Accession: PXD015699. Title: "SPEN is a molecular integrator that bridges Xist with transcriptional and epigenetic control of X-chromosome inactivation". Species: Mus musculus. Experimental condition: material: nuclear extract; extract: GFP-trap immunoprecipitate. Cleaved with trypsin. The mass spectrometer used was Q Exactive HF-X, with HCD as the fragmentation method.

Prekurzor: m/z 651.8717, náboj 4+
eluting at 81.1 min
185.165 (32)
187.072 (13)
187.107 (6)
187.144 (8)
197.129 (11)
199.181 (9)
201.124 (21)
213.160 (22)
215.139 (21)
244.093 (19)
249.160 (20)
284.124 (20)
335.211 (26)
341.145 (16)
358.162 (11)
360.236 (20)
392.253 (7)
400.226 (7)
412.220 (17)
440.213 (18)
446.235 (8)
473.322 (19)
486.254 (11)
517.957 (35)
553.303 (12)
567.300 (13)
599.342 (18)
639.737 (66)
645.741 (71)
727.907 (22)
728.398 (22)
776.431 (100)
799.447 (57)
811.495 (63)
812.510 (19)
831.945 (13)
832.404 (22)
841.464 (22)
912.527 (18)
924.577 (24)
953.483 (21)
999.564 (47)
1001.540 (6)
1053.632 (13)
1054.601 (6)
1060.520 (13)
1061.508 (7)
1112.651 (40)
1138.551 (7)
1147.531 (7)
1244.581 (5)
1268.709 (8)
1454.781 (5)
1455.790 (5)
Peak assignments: 360.236 y3; 473.322 y4; 799.447 y6; 400.226 y6++; 912.527 y7; 999.564 y8; 1112.651 y9; 1454.781 y13; 727.907 y13++; 776.431 y14++; 517.957 y14+++; 213.160 b2; 811.495 b7; 924.577 b8; 1053.632 b9; 831.945 y15-H2O++; 185.165 a2; 187.072 internal-GE; 201.124 internal-LS; 244.093 internal-GEG; 284.124 internal-EPG; 341.145 internal-PGEG; 358.162 internal-DEL; 440.213 internal-PGEGV; 486.254 internal-LKDE; 553.303 internal-IYYL; 1455.790 y13 iso1
Candidate peptides:
* VLLKDELLEPGEGVLSIYYLGRK | 99%
Modifications: none
Formula: C121H198N28O35
Theoretical neutral mass: 2603.4574 Da
Bond coverage: 11 of 22
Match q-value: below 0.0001
Organism: Mus musculus
Order not shown by the fragments: V1-L2, L3-L7, G11-V14, G21-K23